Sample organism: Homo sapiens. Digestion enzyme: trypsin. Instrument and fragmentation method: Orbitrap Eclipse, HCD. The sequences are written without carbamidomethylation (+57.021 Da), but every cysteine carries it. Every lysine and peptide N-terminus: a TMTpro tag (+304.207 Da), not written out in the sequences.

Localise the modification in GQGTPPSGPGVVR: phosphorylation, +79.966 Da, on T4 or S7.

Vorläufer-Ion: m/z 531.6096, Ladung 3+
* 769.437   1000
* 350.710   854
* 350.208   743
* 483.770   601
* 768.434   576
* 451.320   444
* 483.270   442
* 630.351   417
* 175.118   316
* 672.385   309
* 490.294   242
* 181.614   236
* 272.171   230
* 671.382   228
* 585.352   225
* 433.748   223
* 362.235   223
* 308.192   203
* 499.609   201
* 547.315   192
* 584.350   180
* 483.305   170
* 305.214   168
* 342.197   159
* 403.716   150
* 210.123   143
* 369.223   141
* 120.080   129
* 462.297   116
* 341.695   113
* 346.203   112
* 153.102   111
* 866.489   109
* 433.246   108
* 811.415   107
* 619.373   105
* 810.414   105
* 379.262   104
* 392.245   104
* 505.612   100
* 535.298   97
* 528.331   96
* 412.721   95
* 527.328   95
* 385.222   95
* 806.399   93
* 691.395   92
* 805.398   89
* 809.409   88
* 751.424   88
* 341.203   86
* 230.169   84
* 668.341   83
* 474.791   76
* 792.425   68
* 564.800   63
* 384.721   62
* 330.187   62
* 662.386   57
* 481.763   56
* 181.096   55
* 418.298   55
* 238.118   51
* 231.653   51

The ions y9++ at 433.246, y7 at 671.382 and y8 at 768.434 fit T4 and not S7. It is on T4, making the peptide GQGT(+79.97)PPSGPGVVR.

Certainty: high, 99%
Fragment matches: y1 = 175.12, y5 = 527.33, y6 = 584.35, y7 = 671.38, y8 = 768.43, y8++ = 384.72, y9++ = 433.25, b1 = 362.24, b2 = 490.29, b3 = 547.32, b4-H3PO4 = 630.35, a2 = 462.30, cleaved tag = 305.21